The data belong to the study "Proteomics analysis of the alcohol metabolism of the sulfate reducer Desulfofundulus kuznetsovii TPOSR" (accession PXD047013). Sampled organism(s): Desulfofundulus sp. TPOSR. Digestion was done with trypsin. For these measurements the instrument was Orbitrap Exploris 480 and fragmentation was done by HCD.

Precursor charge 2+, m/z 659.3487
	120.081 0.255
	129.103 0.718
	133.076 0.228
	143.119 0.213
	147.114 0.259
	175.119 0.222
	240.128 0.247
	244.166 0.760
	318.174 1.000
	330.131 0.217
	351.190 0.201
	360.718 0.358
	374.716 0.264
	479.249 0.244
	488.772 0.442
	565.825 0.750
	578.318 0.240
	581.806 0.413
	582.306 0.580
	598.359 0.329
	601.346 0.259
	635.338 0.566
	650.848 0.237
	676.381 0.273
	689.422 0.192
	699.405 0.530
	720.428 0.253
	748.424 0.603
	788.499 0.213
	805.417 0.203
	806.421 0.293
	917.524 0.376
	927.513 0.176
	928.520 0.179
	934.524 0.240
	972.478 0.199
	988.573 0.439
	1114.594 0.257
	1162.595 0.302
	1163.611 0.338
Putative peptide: DDVAEVDSKLVK
Confidence: very likely
Next best: none in contention
Mods: none; Chemical formula: C56H96N14O22; Theoretical neutral mass: 1316.6824 Da; Intensity explained: 14%; Backbone bonds with an ion: 4 of 11; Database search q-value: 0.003; Neutral mass: 1316.683 Da; Peptide ends: one end was not made by the enzyme
Marked peaks:
y1-H2O 129.103
y9 988.573
y1 147.114
b3 330.131
y7 788.499
y6 689.422